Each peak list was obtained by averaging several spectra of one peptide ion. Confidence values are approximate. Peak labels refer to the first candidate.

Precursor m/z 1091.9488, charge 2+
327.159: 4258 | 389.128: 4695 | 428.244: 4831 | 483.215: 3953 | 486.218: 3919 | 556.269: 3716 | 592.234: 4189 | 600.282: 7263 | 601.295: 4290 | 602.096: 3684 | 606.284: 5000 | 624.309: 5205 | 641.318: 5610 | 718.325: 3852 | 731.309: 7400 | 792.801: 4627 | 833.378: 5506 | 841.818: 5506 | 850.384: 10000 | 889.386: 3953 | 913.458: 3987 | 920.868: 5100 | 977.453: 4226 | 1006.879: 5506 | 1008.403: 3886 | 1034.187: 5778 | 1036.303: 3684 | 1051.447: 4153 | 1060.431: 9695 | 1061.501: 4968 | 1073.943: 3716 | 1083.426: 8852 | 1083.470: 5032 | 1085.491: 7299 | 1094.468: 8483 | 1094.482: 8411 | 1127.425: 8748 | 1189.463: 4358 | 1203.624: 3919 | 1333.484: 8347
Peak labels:
1333.484 → y11
841.818 → y14++
920.868 → y16++
1006.879 → y18++
600.282 → b7
850.384 → b9
483.215 → b6-H2O
889.386 → b10-H2O
1083.426 → prec-NH3++
601.295 → b7 isotope
Potential peptides:
1) GIGDGTVSYGM[Oxidation]DDADDIYM[Oxidation]R (prob. 0.90)
Elemental formula: C89H135N23O37S2
Calculated monoisotopic mass: 2181.8831 Da
Cleavages seen: 5 of 19
Residues whose order the peaks leave open: G1-I2, G3-D4, G5-T6, S8-Y9, G10-R20

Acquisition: Sample: Zea mays. Fragmentation | CID.